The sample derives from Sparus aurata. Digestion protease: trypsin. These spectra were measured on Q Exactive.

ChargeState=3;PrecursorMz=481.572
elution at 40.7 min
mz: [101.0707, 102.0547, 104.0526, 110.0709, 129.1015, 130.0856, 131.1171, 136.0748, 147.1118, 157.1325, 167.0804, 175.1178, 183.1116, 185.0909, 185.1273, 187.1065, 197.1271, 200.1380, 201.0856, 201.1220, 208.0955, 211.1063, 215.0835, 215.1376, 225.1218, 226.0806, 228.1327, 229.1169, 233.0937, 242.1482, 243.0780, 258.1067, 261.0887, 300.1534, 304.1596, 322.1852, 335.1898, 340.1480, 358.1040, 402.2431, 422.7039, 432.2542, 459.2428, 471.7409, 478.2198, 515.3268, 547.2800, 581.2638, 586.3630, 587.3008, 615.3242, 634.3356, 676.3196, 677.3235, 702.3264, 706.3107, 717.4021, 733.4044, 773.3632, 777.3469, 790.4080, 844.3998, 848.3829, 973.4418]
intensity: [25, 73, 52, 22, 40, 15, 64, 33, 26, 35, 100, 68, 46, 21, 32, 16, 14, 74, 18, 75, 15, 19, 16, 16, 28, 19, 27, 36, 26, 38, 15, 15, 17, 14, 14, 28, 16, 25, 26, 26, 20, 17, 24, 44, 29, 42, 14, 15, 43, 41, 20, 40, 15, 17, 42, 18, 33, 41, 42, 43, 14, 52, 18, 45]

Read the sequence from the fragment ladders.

The precursor m/z of 481.572 at charge 3+ translates to a neutral mass of 1441.694 Da.

From the C-terminus, the y series, with water plus one proton (19.018) as its origin:
y1 175.1178: +156.1000 = R
y2 322.1852: +147.0674 = F
y3 459.2428: +137.0576 = H
y4 587.3008: +128.0580 = Q
y5 702.3264: +115.0256 = D
y6 773.3632: +71.0368 = A
y7 844.3998: +71.0366 = A
y8 973.4418: +129.0420 = E
Final y -> MH+: 469.26 = a stretch of undetermined residues

Sequence with mass gaps: [469.26 Da]EAADQHFR.

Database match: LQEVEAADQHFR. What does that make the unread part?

LQEV accounts for the 469.26 gap (calc. 469.254).
Whole peptide: calculated 1441.695 Da, measured 1441.694.

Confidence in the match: high, 99%
Identified fragments:
  101.0707 Imm-Q
  102.0547 Imm-E
  110.0709 Imm-H
  175.1178 y1
  225.1218 b2-NH3
  242.1482 b2
  258.1067 internal AAD
  300.1534 internal VEA
  322.1852 y2
  422.7039 y7^2
  459.2428 y3
  478.2198 y8-H2O^2
  587.3008 y4
  702.3264 y5
  773.3632 y6
  844.3998 y7
  973.4418 y8
Another precursor seems to contribute: QDMALQVR, charge 2, m/z 480.75; its peaks: y3 402.2431, y4 515.3268, y5 586.3630, y6 717.4021